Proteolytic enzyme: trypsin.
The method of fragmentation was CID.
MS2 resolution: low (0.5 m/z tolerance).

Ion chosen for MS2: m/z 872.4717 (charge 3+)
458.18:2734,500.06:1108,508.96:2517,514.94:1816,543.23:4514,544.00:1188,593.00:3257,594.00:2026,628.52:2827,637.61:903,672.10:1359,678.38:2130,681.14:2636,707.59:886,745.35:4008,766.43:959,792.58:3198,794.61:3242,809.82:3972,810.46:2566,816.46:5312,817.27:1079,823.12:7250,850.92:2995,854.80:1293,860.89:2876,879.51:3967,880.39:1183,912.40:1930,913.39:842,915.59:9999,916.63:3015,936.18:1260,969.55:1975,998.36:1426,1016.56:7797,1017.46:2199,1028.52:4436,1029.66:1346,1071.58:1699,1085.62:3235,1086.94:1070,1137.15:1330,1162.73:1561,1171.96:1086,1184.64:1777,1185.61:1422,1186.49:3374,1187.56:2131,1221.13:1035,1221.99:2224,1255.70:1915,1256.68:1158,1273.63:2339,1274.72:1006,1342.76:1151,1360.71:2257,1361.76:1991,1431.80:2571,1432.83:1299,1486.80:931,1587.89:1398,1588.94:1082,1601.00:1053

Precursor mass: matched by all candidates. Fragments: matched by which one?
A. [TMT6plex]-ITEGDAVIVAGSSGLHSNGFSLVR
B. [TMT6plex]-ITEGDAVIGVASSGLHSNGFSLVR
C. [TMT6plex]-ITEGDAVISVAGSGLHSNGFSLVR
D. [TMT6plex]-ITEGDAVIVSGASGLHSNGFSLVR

B fits best. Matching the b and y ions to the spectrum gives 30 for A, 33 for B, 27 for C and 27 for D.

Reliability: 0.99
Interpreted peaks: y9++ 508.96; b10++ 593.00; y12-H2O++ or b11++ 628.52; y12++ 637.61; b12++ or y13-H2O++ 672.10; y6+ 678.38; y13++ 681.14; b5+ 745.35; y7+ 792.58; y16++ 794.61; b6+ 816.46; b6+ isotope 817.27; y17++ 850.92; y8+ 879.51; y8+ isotope 880.39; b17++ 912.40; b7+ 915.59; b7+ isotope 916.63; y19++ 936.18; b18++ 969.55; b19++ 998.36; y9+ 1016.56; y9+ isotope 1017.46; b8+ 1028.52; b8+ isotope 1029.66; b20++ 1071.58; b9+ 1085.62; y22++ 1086.94; y23++ 1137.15; b22-H2O++ 1162.73; b22++ 1171.96; b10+ 1184.64; b10+ isotope 1185.61; y11+ 1186.49; y11+ isotope 1187.56; b23++ 1221.13; b11+ 1255.70; b11+ isotope 1256.68; y12+ 1273.63; y12+ isotope 1274.72; b12+ 1342.76; y13+ 1360.71; y13+ isotope 1361.76; y14+ 1431.80; y14+ isotope 1432.83; b14+ 1486.80; y16+ 1587.89; y16+ isotope 1588.94